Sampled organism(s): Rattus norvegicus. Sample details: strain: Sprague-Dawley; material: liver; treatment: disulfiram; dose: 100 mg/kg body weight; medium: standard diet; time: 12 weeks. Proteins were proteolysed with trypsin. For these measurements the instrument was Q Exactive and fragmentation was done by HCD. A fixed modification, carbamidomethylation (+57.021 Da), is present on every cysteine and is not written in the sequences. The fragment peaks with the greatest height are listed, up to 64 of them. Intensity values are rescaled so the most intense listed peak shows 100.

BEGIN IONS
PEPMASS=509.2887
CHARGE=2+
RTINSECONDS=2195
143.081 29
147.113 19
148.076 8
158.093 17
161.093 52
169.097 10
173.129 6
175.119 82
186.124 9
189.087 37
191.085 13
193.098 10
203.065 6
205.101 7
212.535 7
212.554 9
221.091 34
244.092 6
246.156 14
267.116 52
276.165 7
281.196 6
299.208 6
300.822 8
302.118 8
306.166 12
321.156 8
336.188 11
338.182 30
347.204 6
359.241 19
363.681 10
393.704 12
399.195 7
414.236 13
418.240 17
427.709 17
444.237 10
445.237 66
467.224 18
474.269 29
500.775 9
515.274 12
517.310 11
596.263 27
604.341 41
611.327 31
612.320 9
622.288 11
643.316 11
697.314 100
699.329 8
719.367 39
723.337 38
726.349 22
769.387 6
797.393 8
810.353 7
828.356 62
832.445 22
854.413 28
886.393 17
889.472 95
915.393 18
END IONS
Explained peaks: y1 +R (175.12); y2 +A (246.16); y3 +T (347.20); y4 +A (418.24); y5 +V (517.31); y6 +S (604.34); y7 +N(+0.98) (719.37); y8 +L (832.45); y9 +G (889.47); y9++ (445.24); b2 +KG (186.12); b3 +L (299.21); b4 +N(+0.98) (414.24); b7++ +SVA (336.19); y1-NH3 (158.09); b2-NH3 (169.10); b3-H2O (281.20); p-NH3++ (500.78)
Matches: {"KGLN(+0.98)SVATAR": 0.99}
Calculated mass: 1016.5615 Da
Matched intensity: 34%
Residues the ladder does not order: none